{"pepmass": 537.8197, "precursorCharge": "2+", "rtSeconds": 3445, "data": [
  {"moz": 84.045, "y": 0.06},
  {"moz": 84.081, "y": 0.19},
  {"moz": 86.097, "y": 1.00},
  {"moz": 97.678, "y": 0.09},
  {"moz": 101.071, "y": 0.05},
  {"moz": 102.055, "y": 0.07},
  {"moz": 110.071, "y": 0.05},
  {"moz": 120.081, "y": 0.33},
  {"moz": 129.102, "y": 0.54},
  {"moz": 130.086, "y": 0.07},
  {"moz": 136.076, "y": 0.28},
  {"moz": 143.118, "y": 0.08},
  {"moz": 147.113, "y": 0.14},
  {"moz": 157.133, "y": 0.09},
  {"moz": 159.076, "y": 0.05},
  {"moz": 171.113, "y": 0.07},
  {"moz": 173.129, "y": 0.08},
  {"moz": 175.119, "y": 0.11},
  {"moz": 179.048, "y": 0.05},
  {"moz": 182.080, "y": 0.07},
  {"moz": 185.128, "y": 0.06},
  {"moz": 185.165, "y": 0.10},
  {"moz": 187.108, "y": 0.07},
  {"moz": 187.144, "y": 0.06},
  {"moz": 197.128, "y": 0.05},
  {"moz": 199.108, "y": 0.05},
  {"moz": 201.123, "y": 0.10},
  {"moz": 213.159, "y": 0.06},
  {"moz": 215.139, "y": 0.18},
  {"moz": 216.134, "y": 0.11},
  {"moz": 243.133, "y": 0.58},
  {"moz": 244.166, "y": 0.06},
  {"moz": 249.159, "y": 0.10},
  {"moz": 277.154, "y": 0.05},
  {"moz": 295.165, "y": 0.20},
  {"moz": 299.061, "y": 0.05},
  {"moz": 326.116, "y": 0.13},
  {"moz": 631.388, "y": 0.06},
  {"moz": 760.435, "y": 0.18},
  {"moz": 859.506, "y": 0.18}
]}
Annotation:
175.12,y1 +R
631.39,y5
760.44,y6 +Q[Deamidated]
859.51,y7 +V
216.13,b2 +SK
199.11,b2-NH3
84.08,immonium K-NH3
86.10,immonium L/I
120.08,immonium F
Best hit: SKVQ[Deamidated]VFLPR
Probability correct: 70%
Alternatives: -
Neutral mass: 1073.625 Da

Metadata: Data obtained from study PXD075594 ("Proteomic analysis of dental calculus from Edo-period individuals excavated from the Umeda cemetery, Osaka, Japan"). The sample under study is from Homo sapiens. Calculus (<10 mg) decalcified with EDTA (Tryps-IN protocol); EDTA supernatant and washed pellet fractions digested with trypsin and Lys-C, C18 StageTip cleanup; LC-MS/MS on Orbitrap Q Exactive Plus. Sample details: material: dental calculus (archaeological). The sample was digested using trypsin. Spectra from Q Exactive Plus, fragmentation method HCD.